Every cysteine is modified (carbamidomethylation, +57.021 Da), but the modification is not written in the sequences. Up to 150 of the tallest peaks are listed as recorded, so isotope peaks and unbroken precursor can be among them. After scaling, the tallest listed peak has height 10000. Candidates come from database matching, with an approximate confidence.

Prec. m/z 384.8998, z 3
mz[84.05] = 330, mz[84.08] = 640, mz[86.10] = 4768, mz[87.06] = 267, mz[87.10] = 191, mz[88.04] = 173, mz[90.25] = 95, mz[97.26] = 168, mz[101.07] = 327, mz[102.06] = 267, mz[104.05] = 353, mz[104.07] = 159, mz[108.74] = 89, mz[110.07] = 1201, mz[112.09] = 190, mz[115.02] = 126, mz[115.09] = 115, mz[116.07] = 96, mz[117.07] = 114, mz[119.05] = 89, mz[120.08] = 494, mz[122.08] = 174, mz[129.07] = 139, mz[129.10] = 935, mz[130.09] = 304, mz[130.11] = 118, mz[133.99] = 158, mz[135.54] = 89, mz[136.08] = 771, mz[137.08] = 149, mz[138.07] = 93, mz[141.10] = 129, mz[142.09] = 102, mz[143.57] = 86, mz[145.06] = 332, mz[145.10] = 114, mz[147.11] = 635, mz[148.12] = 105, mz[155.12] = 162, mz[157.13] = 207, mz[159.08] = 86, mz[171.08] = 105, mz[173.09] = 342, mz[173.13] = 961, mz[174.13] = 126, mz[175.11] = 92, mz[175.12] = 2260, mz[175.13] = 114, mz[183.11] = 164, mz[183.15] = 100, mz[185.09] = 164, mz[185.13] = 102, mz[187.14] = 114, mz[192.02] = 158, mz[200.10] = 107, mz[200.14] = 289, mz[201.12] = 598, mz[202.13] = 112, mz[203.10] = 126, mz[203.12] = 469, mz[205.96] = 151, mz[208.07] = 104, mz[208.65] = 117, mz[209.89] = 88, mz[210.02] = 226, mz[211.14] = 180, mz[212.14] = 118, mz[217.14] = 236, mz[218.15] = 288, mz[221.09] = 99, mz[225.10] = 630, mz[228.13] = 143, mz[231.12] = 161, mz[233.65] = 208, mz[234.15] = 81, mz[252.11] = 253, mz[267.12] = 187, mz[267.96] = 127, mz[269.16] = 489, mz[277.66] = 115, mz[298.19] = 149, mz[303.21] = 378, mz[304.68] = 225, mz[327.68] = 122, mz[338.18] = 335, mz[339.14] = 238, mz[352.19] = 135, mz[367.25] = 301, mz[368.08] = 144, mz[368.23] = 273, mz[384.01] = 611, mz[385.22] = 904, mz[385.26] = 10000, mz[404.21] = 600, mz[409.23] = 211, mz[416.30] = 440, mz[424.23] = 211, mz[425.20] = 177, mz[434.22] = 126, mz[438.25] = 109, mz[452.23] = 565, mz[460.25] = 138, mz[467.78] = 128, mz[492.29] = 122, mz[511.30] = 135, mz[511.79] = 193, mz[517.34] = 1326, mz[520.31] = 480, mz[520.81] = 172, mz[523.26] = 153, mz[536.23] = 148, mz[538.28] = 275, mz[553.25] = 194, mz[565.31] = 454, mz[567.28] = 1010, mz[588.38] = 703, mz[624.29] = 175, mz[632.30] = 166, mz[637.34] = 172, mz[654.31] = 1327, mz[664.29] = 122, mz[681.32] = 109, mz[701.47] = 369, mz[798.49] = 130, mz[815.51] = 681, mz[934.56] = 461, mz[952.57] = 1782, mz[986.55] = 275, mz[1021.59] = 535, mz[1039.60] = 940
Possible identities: {"LSHNIATLKR": "confident"}
Theoretical neutral mass: 1151.6775 Da
Mass error: +0.1 ppm
Share of listed intensity explained: 44%
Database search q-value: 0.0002
Measured neutral mass: 1151.678 Da
Order taken from the database: none
Ions assigned:
175.12	y(1)+
303.21	y(2)+
416.30	y(3)+
208.65	y(3)++
517.34	y(4)+
588.38	y(5)+
701.47	y(6)+
815.51	y(7)+
952.57	y(8)+
1039.60	y(9)+
520.31	y(9)++
201.12	b(2)+
338.18	b(3)+
452.23	b(4)+
565.31	b(5)+
200.14	y(3)-NH3++
798.49	y(7)-NH3+
934.56	y(8)-H2O+
467.78	y(8)-H2O++
1021.59	y(9)-H2O+
511.30	y(9)-H2O++
511.79	y(9)-NH3++
183.11	b(2)-H2O+
434.22	b(4)-H2O+
173.13	a(2)+
424.23	a(4)+
145.10	internal AT-CO
157.13	internal IA-CO
173.09	internal AT
185.13	internal IA
225.10	internal SH
228.13	internal NI
252.11	internal HN
339.14	internal SHN
84.08	imm K-NH3
86.10	imm L/I
87.06	imm N
110.07	imm H
112.09	imm R-NH3
87.10	imm L/I isotope
174.13	a(2)+ isotope
202.13	b(2)+ isotope

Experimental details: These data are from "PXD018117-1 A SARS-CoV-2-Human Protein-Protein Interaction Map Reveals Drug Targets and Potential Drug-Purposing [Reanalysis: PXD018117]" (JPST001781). The protease here was trypsin. Mass spectrometer used: Q Exactive Plus.